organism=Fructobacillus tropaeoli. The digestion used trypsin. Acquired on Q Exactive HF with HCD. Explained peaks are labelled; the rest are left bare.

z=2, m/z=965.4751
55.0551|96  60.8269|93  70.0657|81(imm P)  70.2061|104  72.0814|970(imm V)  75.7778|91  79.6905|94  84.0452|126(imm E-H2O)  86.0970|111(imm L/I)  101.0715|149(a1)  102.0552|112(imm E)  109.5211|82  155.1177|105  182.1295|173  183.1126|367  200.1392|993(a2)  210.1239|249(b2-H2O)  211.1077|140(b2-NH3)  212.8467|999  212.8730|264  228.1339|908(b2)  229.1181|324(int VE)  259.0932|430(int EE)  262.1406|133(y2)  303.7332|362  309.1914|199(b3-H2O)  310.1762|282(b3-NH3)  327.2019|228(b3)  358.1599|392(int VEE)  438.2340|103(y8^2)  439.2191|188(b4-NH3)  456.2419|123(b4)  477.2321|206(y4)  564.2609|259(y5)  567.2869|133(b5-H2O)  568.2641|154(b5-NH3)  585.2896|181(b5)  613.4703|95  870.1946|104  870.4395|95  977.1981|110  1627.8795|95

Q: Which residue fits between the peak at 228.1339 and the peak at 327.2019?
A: They sit 99.0680 apart, and that matches valine (V) (residue mass 99.0684).

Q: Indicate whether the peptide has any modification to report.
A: The answer is no.

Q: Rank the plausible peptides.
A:
1. QVVEEINQDPTLSSQDK (confident)